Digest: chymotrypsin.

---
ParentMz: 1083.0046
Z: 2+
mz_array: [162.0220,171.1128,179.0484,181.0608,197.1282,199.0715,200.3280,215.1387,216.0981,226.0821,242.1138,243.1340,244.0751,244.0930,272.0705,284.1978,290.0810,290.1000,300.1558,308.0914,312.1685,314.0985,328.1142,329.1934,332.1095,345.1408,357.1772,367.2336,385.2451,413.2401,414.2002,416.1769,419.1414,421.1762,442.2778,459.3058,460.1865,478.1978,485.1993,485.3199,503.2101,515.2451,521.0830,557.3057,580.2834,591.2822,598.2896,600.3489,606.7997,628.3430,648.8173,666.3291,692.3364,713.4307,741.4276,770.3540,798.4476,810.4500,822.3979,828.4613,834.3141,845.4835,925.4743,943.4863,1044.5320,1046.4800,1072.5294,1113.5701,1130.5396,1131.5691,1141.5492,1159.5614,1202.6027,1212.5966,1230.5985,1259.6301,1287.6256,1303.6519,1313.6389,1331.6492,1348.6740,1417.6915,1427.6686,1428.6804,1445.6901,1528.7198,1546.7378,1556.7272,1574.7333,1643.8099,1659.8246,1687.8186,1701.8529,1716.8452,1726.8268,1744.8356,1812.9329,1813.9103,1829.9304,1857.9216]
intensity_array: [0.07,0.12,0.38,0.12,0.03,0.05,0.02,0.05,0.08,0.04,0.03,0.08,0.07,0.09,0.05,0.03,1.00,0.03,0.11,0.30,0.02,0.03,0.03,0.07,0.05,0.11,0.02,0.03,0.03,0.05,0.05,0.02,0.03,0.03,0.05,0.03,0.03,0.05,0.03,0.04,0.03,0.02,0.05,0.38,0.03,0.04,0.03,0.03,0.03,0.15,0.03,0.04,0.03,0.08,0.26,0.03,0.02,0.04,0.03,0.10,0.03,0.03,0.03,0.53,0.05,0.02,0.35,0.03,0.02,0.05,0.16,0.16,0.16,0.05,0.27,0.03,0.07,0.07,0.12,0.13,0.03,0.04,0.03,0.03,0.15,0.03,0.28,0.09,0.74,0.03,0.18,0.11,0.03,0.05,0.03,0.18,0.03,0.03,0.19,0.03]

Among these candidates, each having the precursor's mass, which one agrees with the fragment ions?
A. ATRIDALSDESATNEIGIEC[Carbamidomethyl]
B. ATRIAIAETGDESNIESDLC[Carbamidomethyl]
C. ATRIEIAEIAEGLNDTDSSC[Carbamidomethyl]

Choose A, ATRIDALSDESATNEIGIEC[Carbamidomethyl]. Matched b and y ions by option: 23 for A, 3 for B and 4 for C.

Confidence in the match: very strong
Fragment ions: 171.1128 [int(IG)], 179.0484 [y1], 215.1387 [int(EI-CO)], 216.0981 [int(TN)], 226.0821 [int(NE-H2O)], 243.1340 [int(EI)], 244.0930 [int(NE)], 284.1978 [int(IGI)], 290.0810 [y2-H2O], 300.1558 [int(IDA)], 308.0914 [y2], 312.1685 [b3-NH3], 314.0985 [int(SDE-H2O)], 329.1934 [b3], 332.1095 [int(SDE)], 345.1408 [int(TNE)], 357.1772 [int(NEI)], 413.2401 [int(IDAL)], 414.2002 [int(NEIG)], 416.1769 [int(ATNE)], 419.1414 [int(SDES)], 421.1762 [y3], 442.2778 [b4], 460.1865 [y4-H2O], 478.1978 [y4], 557.3057 [b5], 580.2834 [b11++], 591.2822 [y5], 600.3489 [a6], 606.7997 [b12-H2O++], 628.3430 [b6], 666.3291 [b13++], 713.4307 [a7], 741.4276 [b7], 810.4500 [b8-H2O], 828.4613 [b8], 925.4743 [b9-H2O], 943.4863 [b9], 1044.5320 [a10], 1072.5294 [b10], 1131.5691 [a11], 1141.5492 [b11-H2O], 1159.5614 [b11], 1202.6027 [a12], 1212.5966 [b12-H2O], 1230.5985 [b12], 1303.6519 [a13], 1313.6389 [b13-H2O], 1331.6492 [b13], 1417.6915 [a14], 1427.6686 [b14-H2O], 1428.6804 [b14-H2O M+1], 1445.6901 [b14], 1546.7378 [a15], 1556.7272 [b15-H2O], 1574.7333 [b15], 1659.8246 [a16], 1687.8186 [b16], 1716.8452 [a17], 1726.8268 [b17-H2O], 1744.8356 [b17], 1829.9304 [a18], 1857.9216 [b18]